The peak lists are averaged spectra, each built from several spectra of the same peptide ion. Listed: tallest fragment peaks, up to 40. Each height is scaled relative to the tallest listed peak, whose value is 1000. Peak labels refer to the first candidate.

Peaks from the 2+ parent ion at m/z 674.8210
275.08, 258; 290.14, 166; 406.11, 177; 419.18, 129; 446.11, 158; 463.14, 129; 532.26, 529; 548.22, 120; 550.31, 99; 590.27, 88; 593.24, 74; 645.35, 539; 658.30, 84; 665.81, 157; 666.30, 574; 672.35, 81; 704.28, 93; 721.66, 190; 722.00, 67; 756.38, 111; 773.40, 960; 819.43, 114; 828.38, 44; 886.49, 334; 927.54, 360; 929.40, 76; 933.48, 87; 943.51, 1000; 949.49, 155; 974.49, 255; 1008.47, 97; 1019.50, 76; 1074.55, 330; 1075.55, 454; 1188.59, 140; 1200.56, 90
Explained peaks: y(2) +DR at 290.14, y(3) +E at 419.18, y(4) +L at 532.26, y(5) +L at 645.35, y(6) +Q at 773.40, y(7) +L at 886.49, y(8) +G at 943.51, y(9) +M at 1074.55, y(10) +N at 1188.59, b(2) +C(+57.02)N at 275.08, b(3) +M at 406.11, b(4) +G at 463.14, b(6) +LQ at 704.28, y(6)-NH3 at 756.38, b(4)-NH3 at 446.11, parent-H2O^2 at 665.81, parent-NH3^2 at 666.30
Sequence: C(+57.02)NMGLQLLEDR (99%)
Modifications: carbamidomethylation on C1 | Molecular formula: C54H93N17O19S2 | Calculated monoisotopic mass: 1347.6275 Da | Bonds covered: 9 of 10

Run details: Sample species: Zea mays. Fragmentation mode: CID.